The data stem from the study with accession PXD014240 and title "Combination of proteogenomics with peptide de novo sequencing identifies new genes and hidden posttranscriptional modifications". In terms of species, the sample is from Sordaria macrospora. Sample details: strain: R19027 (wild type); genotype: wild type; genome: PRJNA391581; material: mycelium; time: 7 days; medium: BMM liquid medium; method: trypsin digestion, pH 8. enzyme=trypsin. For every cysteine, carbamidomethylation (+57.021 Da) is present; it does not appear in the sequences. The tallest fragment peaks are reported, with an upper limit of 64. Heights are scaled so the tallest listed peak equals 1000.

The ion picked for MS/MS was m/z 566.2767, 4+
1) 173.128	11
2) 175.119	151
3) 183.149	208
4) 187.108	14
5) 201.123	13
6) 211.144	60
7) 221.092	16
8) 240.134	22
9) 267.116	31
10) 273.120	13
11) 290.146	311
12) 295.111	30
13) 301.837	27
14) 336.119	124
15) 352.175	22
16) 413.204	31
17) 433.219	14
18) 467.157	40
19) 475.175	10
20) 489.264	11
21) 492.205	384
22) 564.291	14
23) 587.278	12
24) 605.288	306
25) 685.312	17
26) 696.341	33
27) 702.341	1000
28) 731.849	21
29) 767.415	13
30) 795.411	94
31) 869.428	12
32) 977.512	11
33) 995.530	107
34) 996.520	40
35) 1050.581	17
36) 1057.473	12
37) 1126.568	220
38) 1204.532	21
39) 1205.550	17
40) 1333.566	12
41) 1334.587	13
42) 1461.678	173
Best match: KEFGPHVSLMYGDVPISDDR
Posterior probability: 99%
PTMs: none
Elemental formula: C100H152N26O32S
Calculated monoisotopic mass: 2261.0787 Da
Error: -0.4 ppm
Share of listed intensity explained: 93%
Bonds covered: 10 of 19
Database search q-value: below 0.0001
Neutral mass: 2261.078 Da
Annotated peaks:
1) 173.128	11 [int(SL-CO)]
2) 175.119	151 [y1+]
3) 183.149	208 [int(PI-CO)]
4) 187.108	14 [int(VS)]
5) 201.123	13 [int(SL)]
6) 211.144	60 [int(PI)]
7) 221.092	16 [int(YG)]
8) 240.134	22 [b2-H2O+]
9) 267.116	31 [int(MY-CO)]
10) 273.120	13 [y2-NH3+]
11) 290.146	311 [y2+]
12) 295.111	30 [int(MY)]
13) 301.837	27 [none]
14) 336.119	124 [int(YGD)]
15) 352.175	22 [none]
16) 413.204	31 [int(PISD)]
17) 433.219	14 [none]
18) 467.157	40 [int(MYGD)]
19) 475.175	10 [y4-NH3+]
20) 489.264	11 [b9-H2O++]
21) 492.205	384 [y4+]
22) 564.291	14 [none]
23) 587.278	12 [y5-H2O+]
24) 605.288	306 [y5+]
25) 685.312	17 [y6-NH3+]
26) 696.341	33 [b6+]
27) 702.341	1000 [y6+]
28) 731.849	21 [none]
29) 767.415	13 [a7+]
30) 795.411	94 [b7+]
31) 869.428	12 [none]
32) 977.512	11 [b9-H2O+]
33) 995.530	107 [b9+]
34) 996.520	40 [none]
35) 1050.581	17 [none]
36) 1057.473	12 [none]
37) 1126.568	220 [b10+]
38) 1204.532	21 [none]
39) 1205.550	17 [none]
40) 1333.566	12 [none]
41) 1334.587	13 [none]
42) 1461.678	173 [b13+]